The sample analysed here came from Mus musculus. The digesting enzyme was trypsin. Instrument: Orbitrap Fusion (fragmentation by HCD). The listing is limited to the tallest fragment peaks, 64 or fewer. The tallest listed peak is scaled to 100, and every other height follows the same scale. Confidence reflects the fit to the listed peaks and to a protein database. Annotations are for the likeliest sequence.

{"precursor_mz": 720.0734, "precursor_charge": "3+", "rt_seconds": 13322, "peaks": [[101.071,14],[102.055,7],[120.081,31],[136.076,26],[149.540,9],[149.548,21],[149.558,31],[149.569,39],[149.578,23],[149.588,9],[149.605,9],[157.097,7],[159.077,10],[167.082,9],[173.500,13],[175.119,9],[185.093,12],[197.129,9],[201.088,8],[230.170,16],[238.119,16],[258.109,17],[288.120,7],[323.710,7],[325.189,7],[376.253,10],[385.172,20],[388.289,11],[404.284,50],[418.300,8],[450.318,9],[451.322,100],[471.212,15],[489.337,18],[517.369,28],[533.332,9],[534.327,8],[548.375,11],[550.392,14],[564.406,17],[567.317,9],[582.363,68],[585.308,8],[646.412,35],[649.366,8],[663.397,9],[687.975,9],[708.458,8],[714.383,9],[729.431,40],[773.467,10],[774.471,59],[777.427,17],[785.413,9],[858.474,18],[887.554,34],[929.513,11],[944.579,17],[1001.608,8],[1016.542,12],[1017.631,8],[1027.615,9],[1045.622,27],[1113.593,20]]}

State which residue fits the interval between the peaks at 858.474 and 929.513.
The peaks are 71.039 apart, matching alanine (A) with residue mass 71.037.

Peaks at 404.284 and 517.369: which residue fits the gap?
Measured gap 113.085 versus residue mass 113.084: a match to leucine or isoleucine (L/I).

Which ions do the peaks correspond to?
451.32 y_1 | 582.36 y_2 | 729.43 y_3 | 858.47 y_4 | 929.51 y_5 | 1016.54 y_6 | 1113.59 y_7 | 404.28 b_1 | 517.37 b_2 | 646.41 b_3 | 774.47 b_4 | 887.55 b_5 | 944.58 b_6 | 1045.62 b_7 | 1027.62 b_7-H2O | 1017.63 a_7 | 157.10 internal PS-CO | 159.08 internal GT | 167.08 internal PS-H2O | 185.09 internal PS | 201.09 internal AE | 258.11 internal EQ | 288.12 internal SAE | 385.17 internal PSAE | 101.07 immonium Q | 102.06 immonium E | 120.08 immonium F

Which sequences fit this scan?
[TMTpro]-VIEQLGTPSAEFMK[TMTpro] - 0.99

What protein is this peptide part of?
Mitogen-activated protein kinase 9 (Mapk9, Q9WTU6), residues 237 to 250.

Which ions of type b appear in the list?
b1, b2, b3, b4, b5, b6 and b7.